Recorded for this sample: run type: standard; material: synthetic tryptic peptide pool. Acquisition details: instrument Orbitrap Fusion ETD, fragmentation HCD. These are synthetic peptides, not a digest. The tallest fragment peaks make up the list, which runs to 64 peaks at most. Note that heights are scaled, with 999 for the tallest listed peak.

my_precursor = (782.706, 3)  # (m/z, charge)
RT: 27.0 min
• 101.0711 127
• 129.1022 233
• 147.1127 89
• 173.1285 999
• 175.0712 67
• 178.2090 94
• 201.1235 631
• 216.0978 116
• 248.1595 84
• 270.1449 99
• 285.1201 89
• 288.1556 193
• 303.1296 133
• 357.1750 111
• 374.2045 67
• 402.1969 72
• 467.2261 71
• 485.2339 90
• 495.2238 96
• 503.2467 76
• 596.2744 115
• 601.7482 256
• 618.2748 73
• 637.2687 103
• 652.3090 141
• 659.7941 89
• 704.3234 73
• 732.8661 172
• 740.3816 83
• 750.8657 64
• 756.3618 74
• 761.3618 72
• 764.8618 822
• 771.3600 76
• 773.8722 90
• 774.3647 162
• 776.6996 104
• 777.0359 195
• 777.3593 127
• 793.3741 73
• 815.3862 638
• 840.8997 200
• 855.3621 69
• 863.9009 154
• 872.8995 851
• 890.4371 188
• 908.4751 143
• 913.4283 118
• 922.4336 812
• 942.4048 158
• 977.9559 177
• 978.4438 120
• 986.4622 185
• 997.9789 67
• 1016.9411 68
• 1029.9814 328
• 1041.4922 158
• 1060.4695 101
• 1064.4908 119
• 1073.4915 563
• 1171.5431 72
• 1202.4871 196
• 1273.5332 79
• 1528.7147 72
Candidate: SLSSQVDTPIM(ox)TKSC(cam)VTSC(cam)TK
Chance of being right: 99%
Intensity explained: 83%
Backbone bonds with an ion: 15 of 20
Order not shown by the fragments: S1-L2, P9-I10, T12-K13, C15-V16, S18-C19
Peaks accounted for:
* 147.1127 = y1
* 248.1595 = y2
* 495.2238 = y4
* 596.2744 = y5
* 855.3621 = y7
* 942.4048 = y8
* 1171.5431 = y10
* 659.7941 = y11++
* 1528.7147 = y13
* 764.8618 = y13++
* 815.3862 = y14++
* 872.8995 = y15++
* 922.4336 = y16++
* 986.4622 = y17++
* 1029.9814 = y18++
* 1073.4915 = y19++
* 201.1235 = b2
* 288.1556 = b3
* 503.2467 = b5
* 129.1022 = y1-H2O
* 732.8661 = y13-CH4SO++
* 840.8997 = y15-CH4SO++
* 863.9009 = y15-H2O++
* 890.4371 = y16-CH4SO++
* 913.4283 = y16-H2O++
* 977.9559 = y17-NH3++
* 997.9789 = y18-CH4SO++
* 1041.4922 = y19-CH4SO++
* 1064.4908 = y19-H2O++
* 270.1449 = b3-H2O
* 357.1750 = b4-H2O
* 485.2339 = b5-H2O
* 173.1285 = a2
* 761.3618 = prec-CH4SO+++
* 776.6996 = prec-H2O+++
* 777.0359 = prec-NH3+++
* 175.0712 = internal-SS
* 216.0978 = internal-SQ
* 285.1201 = internal-SSQ-H2O
* 303.1296 = internal-SSQ
* 402.1969 = internal-SSQV
* 101.0711 = Q immonium
* 777.3593 = prec-NH3+++ isotope
* 978.4438 = y17-NH3++ isotope